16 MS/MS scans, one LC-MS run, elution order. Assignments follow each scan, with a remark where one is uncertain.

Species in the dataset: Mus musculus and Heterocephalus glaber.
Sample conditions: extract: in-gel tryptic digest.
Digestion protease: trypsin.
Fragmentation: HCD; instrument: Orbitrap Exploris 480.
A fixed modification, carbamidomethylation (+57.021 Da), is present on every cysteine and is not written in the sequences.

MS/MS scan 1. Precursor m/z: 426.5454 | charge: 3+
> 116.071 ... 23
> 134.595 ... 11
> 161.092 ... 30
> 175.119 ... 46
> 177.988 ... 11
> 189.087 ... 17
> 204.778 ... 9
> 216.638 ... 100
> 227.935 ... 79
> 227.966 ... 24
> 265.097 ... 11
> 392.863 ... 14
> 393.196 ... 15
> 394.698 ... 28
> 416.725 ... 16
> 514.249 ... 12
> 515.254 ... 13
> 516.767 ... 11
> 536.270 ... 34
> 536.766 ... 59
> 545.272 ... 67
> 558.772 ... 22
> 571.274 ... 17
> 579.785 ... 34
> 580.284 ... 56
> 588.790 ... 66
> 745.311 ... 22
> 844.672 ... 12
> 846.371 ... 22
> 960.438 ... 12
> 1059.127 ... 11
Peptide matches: {"TSGAEERDTRR": "95%"}
Mass error: +1.9 ppm
Fragment annotation: 216.64 = y3^2; 545.27 = y9^2; 588.79 = y10^2; 536.77 = y9-NH3^2; 580.28 = y10-NH3^2; 175.12 = y1; 579.79 = y10-H2O^2; 536.27 = y9-H2O^2; 161.09 = a2; 846.37 = b8; 189.09 = b2; 416.73 = y6^2; 393.20 = y10^3 13C; 392.86 = y10^3; 516.77 = y8^2

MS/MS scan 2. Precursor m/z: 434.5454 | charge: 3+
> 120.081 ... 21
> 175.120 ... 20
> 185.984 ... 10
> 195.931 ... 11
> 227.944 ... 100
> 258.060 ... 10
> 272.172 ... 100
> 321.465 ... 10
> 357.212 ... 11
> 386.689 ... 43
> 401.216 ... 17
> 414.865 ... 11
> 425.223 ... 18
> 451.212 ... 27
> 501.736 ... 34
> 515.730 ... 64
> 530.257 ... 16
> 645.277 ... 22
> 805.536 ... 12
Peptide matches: {"RRESQDEEPR": "95%"}
Mass error: +1.8 ppm
Fragment annotation: 272.17 = y2; 515.73 = b8^2; 386.69 = b6^2; 451.21 = b7^2; 645.28 = y5; 175.12 = y1; 425.22 = b3-NH3; 401.22 = y3; 530.26 = y4

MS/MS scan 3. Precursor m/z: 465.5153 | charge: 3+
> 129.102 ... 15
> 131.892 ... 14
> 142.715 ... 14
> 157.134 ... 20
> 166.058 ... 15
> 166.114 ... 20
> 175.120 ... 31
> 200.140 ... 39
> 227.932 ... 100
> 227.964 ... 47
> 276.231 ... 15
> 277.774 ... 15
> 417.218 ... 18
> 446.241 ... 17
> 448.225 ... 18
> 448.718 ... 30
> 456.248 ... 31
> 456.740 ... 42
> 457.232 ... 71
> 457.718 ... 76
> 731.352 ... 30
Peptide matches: no confident match

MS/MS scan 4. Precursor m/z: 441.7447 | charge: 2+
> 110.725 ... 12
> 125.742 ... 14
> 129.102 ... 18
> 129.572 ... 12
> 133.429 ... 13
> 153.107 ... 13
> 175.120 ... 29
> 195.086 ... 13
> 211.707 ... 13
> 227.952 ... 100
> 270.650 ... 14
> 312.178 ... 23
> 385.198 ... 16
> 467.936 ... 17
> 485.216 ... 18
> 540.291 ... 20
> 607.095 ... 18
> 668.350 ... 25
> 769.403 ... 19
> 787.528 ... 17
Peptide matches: {"LTQVEHR": "90%"}
Mass error: +3.3 ppm
Fragment annotation: 175.12 = y1; 668.35 = y5; 312.18 = y2; 540.29 = y4; 769.40 = y6; 385.20 = y6^2; 270.65 = y4^2

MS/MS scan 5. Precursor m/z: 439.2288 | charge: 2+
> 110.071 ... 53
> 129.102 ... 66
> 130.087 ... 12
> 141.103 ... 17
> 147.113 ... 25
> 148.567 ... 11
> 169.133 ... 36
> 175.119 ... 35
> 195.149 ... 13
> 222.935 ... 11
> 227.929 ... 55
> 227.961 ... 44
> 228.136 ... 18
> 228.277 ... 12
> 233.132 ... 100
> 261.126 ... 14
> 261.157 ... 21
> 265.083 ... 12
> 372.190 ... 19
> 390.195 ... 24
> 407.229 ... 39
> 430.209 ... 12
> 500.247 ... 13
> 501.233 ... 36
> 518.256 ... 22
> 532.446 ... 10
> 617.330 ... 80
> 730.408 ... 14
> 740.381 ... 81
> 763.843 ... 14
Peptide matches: {"M[+15.9949]IVQENK": "98%"}
Mass error: +6.3 ppm
Fragment annotation: 233.13 = a2; 617.33 = y5; 129.10 = y1-H2O; 407.23 = precursor-CH4SO^2; 501.23 = y4-NH3; 147.11 = y1; 390.20 = y3; 518.26 = y4; 261.16 = y2; 372.19 = y3-H2O; 228.14 = VQ internal; 261.13 = b2; 730.41 = y6; 500.25 = y4-H2O; 130.09 = y1-NH3

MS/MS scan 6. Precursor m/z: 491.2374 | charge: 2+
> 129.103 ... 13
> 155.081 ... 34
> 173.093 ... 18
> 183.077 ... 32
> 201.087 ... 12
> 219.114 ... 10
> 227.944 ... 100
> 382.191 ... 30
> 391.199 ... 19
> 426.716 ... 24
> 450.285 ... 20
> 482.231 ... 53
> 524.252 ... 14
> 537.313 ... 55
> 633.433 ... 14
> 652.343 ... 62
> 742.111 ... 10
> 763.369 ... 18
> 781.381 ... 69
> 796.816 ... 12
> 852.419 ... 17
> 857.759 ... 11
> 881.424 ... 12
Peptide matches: {"EAEDSFRK": "95%"}
Mass error: +4.0 ppm
Species: Heterocephalus glaber
Fragment annotation: 781.38 = y6; 652.34 = y5; 537.31 = y4; 482.23 = precursor-H2O^2; 183.08 = b2-H2O; 382.19 = y6-H2O^2; 426.72 = y7^2; 450.29 = y3; 391.20 = y6^2; 763.37 = y6-H2O; 173.09 = a2; 852.42 = y7; 129.10 = y1-H2O; 201.09 = b2

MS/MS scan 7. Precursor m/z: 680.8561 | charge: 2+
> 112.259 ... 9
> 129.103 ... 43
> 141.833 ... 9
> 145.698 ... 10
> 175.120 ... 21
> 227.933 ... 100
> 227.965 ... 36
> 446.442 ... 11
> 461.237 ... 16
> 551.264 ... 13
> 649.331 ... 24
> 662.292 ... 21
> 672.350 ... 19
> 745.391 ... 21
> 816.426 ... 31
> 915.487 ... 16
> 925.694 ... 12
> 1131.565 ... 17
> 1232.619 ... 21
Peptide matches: {"KTTDVAGVQNEAK": "98%"}
Mass error: -1.3 ppm
Fragment annotation: 129.10 = y1-H2O; 816.43 = y8; 745.39 = y7; 1232.62 = y12; 672.35 = precursor-NH3^2; 1131.57 = y11; 915.49 = y9; 461.24 = y4

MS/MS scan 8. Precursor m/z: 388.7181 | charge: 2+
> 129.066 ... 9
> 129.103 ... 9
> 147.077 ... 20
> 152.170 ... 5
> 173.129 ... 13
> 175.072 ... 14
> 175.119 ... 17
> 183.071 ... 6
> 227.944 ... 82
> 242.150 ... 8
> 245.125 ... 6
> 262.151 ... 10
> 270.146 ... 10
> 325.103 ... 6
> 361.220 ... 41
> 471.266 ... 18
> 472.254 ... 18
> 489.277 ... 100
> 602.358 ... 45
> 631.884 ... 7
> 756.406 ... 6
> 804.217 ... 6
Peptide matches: {"SSIQVSR": "85%", "SSLQVSR": "10%"}
Mass error: +3.6 ppm
Fragment annotation, taking the likeliest candidate: 489.28 = y4; 602.36 = y5; 361.22 = y3; 147.08 = a2; 472.25 = y4-NH3; 471.27 = y4-H2O; 175.12 = y1; 175.07 = b2; 262.15 = y2; 270.15 = b3-H2O; 242.15 = IQ internal; 245.13 = y2-NH3

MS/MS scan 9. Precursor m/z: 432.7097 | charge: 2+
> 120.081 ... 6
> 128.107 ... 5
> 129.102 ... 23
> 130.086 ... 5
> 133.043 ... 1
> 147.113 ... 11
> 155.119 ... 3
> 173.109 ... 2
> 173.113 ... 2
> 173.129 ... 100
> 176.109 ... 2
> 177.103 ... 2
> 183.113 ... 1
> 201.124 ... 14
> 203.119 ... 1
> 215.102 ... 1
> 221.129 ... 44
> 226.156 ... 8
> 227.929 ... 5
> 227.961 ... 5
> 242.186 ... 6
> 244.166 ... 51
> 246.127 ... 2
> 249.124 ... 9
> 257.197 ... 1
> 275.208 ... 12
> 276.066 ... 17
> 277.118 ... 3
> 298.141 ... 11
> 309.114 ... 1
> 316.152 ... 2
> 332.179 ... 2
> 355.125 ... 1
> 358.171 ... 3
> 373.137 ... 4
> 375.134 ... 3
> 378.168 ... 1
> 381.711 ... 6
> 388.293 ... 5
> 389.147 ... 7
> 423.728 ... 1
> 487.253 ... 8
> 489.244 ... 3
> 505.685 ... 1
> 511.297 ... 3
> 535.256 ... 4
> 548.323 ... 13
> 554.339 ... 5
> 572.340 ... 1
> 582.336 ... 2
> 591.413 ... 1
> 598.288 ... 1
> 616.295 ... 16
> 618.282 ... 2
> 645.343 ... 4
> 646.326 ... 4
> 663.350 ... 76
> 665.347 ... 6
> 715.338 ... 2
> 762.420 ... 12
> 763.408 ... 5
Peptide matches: {"TFEGADPK": "35%"}
Fragment annotation: 244.17 = y2; 221.13 = a2; 129.10 = y1-H2O; 616.30 = y6; 147.11 = y1; 249.12 = b2; 487.25 = y5; 226.16 = y2-H2O; 120.08 = immonium F; 130.09 = y1-NH3; 373.14 = EGAD internal; 598.29 = y6-H2O; 378.17 = b3

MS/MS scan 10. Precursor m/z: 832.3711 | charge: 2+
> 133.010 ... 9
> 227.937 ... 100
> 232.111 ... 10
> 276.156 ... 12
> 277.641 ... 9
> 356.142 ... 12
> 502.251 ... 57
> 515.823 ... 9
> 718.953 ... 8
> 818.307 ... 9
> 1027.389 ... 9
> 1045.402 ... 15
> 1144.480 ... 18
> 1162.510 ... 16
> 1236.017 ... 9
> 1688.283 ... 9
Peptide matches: {"CVEHYEGSTVPEEK": "60%"}
Fragment annotation: 502.25 = y4; 1144.48 = b10-H2O; 1045.40 = b9-H2O; 276.16 = y2; 356.14 = PEE internal; 232.11 = a2; 818.31 = b6

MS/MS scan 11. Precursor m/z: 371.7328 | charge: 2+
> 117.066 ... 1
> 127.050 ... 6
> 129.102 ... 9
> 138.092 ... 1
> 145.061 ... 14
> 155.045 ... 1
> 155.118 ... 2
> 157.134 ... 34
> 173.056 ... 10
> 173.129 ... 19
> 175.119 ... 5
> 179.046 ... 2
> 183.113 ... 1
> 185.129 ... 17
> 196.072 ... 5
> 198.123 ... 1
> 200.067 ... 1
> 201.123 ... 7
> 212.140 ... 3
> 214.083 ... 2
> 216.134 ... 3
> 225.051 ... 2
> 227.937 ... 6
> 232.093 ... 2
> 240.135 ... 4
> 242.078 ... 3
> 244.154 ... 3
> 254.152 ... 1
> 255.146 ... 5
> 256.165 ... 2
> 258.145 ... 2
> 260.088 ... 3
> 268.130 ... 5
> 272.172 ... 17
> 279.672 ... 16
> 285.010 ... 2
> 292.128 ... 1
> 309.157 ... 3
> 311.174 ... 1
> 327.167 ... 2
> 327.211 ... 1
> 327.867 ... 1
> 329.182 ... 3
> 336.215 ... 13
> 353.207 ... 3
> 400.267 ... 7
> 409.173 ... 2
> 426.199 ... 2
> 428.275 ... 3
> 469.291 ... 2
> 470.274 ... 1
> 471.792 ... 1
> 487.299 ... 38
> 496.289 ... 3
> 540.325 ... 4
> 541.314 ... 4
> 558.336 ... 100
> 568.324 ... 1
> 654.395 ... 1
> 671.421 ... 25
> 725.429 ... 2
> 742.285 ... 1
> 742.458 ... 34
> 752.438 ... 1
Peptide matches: {"ALASKPR": "70%"}
Fragment annotation: 558.34 = y5; 487.30 = y4; 742.46 = precursor; 157.13 = a2; 671.42 = y6; 272.17 = y2; 185.13 = b2; 279.67 = y5^2; 336.22 = y6^2; 400.27 = y3; 175.12 = y1; 255.15 = y2-NH3; 541.31 = y5-NH3; 540.33 = y5-H2O; 244.15 = y4^2; 216.13 = SK internal; 256.17 = b3; 469.29 = y4-H2O; 654.40 = y6-NH3; 327.21 = y6-H2O^2; 198.12 = SK-H2O internal; 470.27 = y4-NH3

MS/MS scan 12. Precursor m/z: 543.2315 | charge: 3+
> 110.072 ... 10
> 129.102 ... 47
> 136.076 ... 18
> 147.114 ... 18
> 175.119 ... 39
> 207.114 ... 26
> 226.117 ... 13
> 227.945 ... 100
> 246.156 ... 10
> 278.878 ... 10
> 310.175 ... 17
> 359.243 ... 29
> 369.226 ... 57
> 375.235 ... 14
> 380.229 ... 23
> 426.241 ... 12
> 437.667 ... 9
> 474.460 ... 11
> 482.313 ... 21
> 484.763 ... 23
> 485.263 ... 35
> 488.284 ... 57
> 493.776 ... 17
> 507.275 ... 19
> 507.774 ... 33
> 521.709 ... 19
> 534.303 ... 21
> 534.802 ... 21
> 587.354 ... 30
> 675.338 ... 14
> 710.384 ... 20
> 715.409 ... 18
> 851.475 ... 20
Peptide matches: not identified

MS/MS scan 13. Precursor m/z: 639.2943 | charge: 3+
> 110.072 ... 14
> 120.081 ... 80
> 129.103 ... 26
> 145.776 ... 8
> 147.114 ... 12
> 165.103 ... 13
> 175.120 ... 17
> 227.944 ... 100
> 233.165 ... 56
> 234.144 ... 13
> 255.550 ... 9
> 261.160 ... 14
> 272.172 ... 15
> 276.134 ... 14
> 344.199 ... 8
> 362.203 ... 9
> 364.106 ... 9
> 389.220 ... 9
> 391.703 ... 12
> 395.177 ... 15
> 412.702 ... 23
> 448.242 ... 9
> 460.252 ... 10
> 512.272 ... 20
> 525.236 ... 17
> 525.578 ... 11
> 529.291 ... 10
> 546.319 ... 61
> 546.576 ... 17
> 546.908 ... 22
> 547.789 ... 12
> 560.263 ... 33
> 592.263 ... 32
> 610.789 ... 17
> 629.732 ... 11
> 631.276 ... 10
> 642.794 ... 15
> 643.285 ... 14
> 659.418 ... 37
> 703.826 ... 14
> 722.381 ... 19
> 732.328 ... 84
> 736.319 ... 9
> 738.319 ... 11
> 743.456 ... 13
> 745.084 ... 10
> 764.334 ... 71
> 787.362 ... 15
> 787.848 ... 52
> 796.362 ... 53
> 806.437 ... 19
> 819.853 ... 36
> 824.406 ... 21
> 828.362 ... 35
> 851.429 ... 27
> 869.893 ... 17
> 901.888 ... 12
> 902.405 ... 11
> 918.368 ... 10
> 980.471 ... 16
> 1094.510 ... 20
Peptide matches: {"IFQGGETPM[+15.9949]DYDGGRTR": "98%"}
Mass error: +4.2 ppm
Fragment annotation: 732.33 = y14-CH4SO^2; 120.08 = immonium F; 764.33 = y14^2; 546.32 = y5; 233.17 = a2; 796.36 = y15-CH4SO^2; 819.85 = y15-NH3^2; 828.36 = y15^2; 560.26 = y10-CH4SO^2; 592.26 = y10^2; 412.70 = y7^2; 824.41 = y7; 869.89 = y16-CH4SO^2; 175.12 = y1; 610.79 = y11-CH4SO^2; 642.79 = y11^2; 261.16 = b2; 901.89 = y16^2; 529.29 = y5-NH3; 389.22 = b3
Apparently also in the isolation window: SPNEEYVEVGR/2 at m/z 639.80, with 460.25 = y4; 722.38 = y6; 851.43 = y7; 980.47 = y8; 1094.51 = y9

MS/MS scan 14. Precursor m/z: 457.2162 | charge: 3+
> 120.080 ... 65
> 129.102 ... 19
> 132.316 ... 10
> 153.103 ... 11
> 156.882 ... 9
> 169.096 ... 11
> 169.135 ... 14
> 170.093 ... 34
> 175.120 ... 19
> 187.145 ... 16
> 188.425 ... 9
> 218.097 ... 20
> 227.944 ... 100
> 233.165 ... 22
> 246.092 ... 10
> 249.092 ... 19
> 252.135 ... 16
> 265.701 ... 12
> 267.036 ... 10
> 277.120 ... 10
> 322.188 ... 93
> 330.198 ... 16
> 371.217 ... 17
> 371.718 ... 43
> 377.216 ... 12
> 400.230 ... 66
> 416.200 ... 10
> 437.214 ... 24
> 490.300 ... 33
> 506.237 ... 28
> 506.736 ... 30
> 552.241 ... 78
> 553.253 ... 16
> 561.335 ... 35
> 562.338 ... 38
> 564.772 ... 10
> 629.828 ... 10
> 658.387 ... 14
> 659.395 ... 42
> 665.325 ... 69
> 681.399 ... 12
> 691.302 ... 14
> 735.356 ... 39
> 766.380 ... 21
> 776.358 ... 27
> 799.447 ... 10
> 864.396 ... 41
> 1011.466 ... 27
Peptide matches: unidentified

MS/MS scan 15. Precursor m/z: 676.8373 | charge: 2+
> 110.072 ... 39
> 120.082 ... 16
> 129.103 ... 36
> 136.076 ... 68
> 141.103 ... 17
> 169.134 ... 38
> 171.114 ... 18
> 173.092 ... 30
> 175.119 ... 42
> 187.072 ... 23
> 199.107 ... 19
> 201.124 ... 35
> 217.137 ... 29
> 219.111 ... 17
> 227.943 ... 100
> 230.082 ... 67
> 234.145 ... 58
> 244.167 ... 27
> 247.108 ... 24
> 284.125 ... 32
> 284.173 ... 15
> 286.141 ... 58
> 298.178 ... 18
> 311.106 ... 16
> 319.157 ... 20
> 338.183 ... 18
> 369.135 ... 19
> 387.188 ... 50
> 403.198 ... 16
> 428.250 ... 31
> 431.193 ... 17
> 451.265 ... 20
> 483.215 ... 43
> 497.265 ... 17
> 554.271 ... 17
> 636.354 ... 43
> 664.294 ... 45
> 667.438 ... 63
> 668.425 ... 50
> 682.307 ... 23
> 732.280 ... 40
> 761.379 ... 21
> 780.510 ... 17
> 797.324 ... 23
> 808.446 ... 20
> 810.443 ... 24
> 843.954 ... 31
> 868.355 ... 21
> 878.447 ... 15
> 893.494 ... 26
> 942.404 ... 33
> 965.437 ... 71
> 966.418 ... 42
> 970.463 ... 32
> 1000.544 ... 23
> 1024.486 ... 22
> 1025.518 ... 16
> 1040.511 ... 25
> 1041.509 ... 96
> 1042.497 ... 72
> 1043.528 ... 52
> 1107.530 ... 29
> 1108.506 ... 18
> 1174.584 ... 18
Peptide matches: none found

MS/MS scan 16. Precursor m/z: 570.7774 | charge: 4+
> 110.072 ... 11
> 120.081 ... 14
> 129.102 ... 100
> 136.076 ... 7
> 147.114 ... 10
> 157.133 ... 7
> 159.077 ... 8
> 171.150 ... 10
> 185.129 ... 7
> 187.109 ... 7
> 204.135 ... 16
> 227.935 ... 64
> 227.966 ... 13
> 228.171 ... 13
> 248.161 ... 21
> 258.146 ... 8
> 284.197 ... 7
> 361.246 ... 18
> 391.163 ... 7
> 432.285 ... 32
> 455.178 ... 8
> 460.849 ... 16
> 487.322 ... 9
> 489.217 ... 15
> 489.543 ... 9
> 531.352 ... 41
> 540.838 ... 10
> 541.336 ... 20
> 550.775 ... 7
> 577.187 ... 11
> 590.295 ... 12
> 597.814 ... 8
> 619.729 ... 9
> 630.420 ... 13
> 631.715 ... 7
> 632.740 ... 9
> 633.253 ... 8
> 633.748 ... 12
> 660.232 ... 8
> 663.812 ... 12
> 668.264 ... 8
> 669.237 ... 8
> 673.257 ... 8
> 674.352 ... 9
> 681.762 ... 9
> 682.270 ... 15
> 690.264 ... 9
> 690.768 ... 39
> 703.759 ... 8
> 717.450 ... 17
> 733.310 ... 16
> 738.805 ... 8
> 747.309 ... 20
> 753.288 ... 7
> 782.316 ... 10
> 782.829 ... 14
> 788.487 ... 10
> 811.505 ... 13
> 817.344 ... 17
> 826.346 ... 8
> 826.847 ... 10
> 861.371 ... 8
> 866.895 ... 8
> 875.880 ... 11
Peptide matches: unidentified